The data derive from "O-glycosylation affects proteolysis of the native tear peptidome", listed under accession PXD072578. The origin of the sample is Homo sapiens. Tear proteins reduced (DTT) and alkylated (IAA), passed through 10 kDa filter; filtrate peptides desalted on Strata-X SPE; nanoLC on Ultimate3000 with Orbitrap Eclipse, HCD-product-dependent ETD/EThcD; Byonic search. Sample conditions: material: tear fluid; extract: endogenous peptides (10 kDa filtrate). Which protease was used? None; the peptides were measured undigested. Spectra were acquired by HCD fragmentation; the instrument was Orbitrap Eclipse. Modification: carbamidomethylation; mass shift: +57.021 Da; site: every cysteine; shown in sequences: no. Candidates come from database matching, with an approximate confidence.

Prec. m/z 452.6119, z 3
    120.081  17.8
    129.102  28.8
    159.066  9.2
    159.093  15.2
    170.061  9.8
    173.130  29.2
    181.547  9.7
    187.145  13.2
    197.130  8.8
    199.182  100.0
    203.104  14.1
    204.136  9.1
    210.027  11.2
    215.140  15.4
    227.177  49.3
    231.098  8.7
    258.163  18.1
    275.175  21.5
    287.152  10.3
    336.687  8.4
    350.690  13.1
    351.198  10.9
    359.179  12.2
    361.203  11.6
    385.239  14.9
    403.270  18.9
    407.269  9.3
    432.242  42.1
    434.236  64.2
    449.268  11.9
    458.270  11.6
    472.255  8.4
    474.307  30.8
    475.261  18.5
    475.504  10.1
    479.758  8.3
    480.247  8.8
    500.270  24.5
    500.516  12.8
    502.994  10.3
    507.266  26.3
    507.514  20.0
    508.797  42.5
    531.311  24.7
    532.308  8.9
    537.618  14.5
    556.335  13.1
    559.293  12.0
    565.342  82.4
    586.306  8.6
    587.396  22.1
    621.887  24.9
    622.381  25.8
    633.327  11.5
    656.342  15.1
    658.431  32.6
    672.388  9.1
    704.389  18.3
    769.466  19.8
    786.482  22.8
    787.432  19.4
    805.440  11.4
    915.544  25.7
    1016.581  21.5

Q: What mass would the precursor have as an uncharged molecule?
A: The expression (m/z − 1.00728) × 3 evaluates to 1354.814 Da.

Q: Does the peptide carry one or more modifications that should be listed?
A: Negative.

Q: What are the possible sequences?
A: ILLTEQALAKAGK
Posterior probability: 99%
Close rivals: none close

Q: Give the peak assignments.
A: 129.102 = y1-18 | 187.145 = LT-28 internal | 197.130 = LT-18 internal | 199.182 = a2 | 203.104 = TE-28 internal | 204.136 = y2 | 215.140 = LT internal | 227.177 = b2 | 231.098 = TE internal | 275.175 = y3 | 385.239 = y8-17(2+) | 403.270 = y4 | 449.268 = y9-18(2+) | 458.270 = y9(2+) | 474.307 = y5 | 508.797 = y10(2+) | 556.335 = y11-18(2+) | 565.342 = y11(2+) | 587.396 = y6 | 621.887 = y12(2+) | 658.431 = y7 | 769.466 = y8-17 | 786.482 = y8 | 915.544 = y9 | 1016.581 = y10

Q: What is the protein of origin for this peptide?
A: Extracellular glycoprotein lacritin (LACRT, Q9GZZ8), residues 92 to 104.